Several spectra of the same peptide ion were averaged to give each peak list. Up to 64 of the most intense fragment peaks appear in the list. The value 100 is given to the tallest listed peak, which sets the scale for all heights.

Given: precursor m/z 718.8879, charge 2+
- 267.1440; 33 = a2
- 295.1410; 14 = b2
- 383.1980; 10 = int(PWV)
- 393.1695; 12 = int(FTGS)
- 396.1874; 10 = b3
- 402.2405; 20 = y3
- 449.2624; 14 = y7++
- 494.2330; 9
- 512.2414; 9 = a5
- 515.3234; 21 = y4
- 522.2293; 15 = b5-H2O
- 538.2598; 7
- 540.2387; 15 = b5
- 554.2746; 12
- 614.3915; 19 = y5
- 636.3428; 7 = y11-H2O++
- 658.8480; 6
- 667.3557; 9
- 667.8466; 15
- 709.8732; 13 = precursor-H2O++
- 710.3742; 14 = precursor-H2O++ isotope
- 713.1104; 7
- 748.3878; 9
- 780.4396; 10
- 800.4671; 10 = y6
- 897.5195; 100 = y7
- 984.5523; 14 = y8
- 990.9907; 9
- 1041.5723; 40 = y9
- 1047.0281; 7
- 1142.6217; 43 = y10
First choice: FFTGSPWVILNR
Probability: 99%
Mods: none
Calculated monoisotopic mass: 1435.7612 Da
Intensity explained: 81%
Order not shown by the fragments: L10-R12

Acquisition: The analysed material came from Zea mays. The spectra were recorded with CID fragmentation.